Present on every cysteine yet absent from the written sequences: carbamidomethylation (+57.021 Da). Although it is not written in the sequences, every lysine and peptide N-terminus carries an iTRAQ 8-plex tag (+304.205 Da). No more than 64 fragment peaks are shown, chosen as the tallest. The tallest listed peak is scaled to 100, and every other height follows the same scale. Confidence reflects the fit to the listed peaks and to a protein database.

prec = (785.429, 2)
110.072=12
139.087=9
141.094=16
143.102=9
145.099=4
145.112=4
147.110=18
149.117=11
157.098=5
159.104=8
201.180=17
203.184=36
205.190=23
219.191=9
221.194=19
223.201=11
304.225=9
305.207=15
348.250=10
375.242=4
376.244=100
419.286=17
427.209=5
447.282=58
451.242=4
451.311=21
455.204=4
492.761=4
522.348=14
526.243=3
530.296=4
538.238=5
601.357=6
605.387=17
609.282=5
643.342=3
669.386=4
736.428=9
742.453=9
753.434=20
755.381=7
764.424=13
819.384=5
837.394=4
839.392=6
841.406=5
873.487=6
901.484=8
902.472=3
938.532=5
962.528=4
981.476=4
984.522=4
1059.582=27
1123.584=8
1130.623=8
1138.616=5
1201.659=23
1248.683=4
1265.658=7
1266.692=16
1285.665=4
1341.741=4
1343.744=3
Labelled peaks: 451.31 -> y1 +K, 522.35 -> y2 +A, 669.39 -> y3 +M(+15.99), 1123.58 -> y7, 376.24 -> b1 +A, 447.28 -> b2 +A, 601.36 -> b4 +PG, 764.42 -> b5 +Y, 901.48 -> b6 +H, 451.24 -> b6++, 605.39 -> y3-CH4SO, 962.53 -> y6-CH4SO, 1059.58 -> y7-CH4SO, 1130.62 -> y8-CH4SO, 348.25 -> a1, 419.29 -> a2, 736.43 -> a5, 873.49 -> a6, 753.43 -> prec-CH4SO++, 110.07 -> H immonium
Rank 1: AAPGYHM(+15.99)AK
Estimated confidence: confident, 99%
Alternatives: none
Calculated monoisotopic mass: 1568.8595 Da; Explained intensity: 49%; Backbone bonds with an ion: 7 of 8; Precursor neutral mass: 1568.843 Da; Residues whose order the peaks leave open: P3-G4

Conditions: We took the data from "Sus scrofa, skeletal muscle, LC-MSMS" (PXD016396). Biological source: Sus scrofa domesticus. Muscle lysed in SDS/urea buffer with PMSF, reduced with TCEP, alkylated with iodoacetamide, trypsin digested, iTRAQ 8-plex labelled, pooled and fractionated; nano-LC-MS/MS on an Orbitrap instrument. Sample details: run type: fraction series; strain: Duroc x Landrace x Large White crossbred; material: longissimus dorsi skeletal muscle; multiplexed diets: control (1.31% lysine), lysine deficiency (0.83% lysine), lysine rescue, pooled reference; fraction: 14. The digesting enzyme was trypsin. Measured on Orbitrap Fusion (HCD).